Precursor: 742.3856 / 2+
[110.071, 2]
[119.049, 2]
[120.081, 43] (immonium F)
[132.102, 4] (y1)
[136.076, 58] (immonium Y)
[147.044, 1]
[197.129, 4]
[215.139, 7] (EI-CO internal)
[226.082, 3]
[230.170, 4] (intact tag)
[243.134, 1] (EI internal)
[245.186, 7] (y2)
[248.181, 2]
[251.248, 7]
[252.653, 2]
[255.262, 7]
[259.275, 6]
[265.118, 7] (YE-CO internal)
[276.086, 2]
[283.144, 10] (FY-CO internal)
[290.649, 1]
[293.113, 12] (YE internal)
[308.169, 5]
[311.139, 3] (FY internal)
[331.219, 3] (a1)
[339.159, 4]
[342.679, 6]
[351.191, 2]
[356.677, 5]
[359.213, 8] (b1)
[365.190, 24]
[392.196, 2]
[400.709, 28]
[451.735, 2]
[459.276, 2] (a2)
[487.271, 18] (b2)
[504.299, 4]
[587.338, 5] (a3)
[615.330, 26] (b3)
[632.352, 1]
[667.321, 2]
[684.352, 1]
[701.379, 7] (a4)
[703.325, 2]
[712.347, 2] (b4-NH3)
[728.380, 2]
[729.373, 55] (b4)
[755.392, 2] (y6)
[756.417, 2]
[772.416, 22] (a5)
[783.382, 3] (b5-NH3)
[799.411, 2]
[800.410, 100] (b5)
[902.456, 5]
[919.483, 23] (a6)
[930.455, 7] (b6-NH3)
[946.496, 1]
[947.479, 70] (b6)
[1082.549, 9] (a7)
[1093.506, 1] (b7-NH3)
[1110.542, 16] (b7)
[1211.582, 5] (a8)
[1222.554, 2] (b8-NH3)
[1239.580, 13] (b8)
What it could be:
1) (+229.16)-EQQNAFYEIL [99%]
Formula: C65[13C]4H103N14[15N]O21 | Monoisotopic mass: 1482.7557 Da | Error: +0.6 ppm | Cleavages seen: 9 of 9 | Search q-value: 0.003 | Organism: Staphylococcus aureus | Peptide ends: one end was not made by the enzyme | Order not fixed by the main ion series: none

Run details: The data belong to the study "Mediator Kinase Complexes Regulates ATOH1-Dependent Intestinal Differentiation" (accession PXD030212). Species sampled: Mus musculus. Recorded for this sample: material: small intestinal organoids. Enzyme: trypsin. Acquired on Orbitrap Exploris 480.